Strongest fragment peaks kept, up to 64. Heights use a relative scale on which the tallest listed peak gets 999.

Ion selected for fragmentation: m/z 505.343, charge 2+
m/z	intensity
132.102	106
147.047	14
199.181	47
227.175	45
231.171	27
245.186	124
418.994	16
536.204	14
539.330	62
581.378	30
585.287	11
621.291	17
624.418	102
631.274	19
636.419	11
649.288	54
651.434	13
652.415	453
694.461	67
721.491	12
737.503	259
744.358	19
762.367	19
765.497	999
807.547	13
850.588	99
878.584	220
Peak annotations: 765.497 b7, 652.415 b6, 737.503 a7, 878.584 b8, 245.186 y2, 132.102 y1, 624.418 a6, 850.588 a8, 694.461 int(PRTLLL), 539.330 b5, 227.175 y2-H2O, 581.378 int(PRTLL)
Candidate: APRTLLLLL
Est. probability: 85%
Lower-ranked matches: RPALTLLLL (prob. 5%)
Formula: C48H88N12O11
Explained intensity: 89%
Precursor neutral mass: 1008.671 Da
Residues the ladder does not order: A1-L5

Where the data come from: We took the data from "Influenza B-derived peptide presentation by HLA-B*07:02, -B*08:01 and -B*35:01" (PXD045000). Species: Homo sapiens. Measurement was carried out with no protease digestion. The measurements were made on Q Exactive.